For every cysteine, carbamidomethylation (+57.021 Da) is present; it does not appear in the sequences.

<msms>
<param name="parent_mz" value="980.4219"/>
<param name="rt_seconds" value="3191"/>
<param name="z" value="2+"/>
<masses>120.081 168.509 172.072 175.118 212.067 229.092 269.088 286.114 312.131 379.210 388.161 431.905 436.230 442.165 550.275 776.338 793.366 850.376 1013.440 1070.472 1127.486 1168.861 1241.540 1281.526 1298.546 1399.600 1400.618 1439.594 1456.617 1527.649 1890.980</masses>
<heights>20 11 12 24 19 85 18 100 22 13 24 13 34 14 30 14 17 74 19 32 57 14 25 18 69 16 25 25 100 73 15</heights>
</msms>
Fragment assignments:
* 175.12 = y1 +R
* 379.21 = y3 +GF
* 436.23 = y4 +G
* 550.28 = y5 +N
* 793.37 = y7 +NE
* 850.38 = y8 +G
* 1013.44 = y9 +Y
* 1070.47 = y10 +G
* 1127.49 = y11 +G
* 1241.54 = y12 +N
* 1298.55 = y13 +G
* 1399.60 = y14 +T
* 1456.62 = y15 +G
* 1527.65 = y16 +A
* 229.09 = b2 +NN
* 286.11 = b3 +G
* 1281.53 = b14
* 776.34 = y7-17
* 1439.59 = y15-17
* 212.07 = b2-17
* 269.09 = b3-17
* 172.07 = NG internal
* 120.08 = Imm-F
Proposed sequence: NNGFAGTGNGGYGNENGGFR
Chance of being right: 0.99
PTMs: none; Precursor mass error: +1.9 ppm; Matched intensity: 86%; Bonds covered: 17 of 19; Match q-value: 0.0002; Measured neutral mass: 1958.829 Da

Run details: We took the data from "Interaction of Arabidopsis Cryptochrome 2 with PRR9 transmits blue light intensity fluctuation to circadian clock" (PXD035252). The sample was prepared from Arabidopsis thaliana. The sample: genotype: PRR9:PRR9-GFP transgenic; material: seedlings; treatment: blue light 40 µmol m-2 s-1; time: 5 h blue light from ZT0 (ZT5); medium: MS medium with 3% sucrose; extract: GFP-Trap immunoprecipitation of PRR9-GFP, on-bead trypsin digest. The proteins underwent trypsin digestion. Mass spectrometer Orbitrap Fusion Lumos, fragmentation HCD.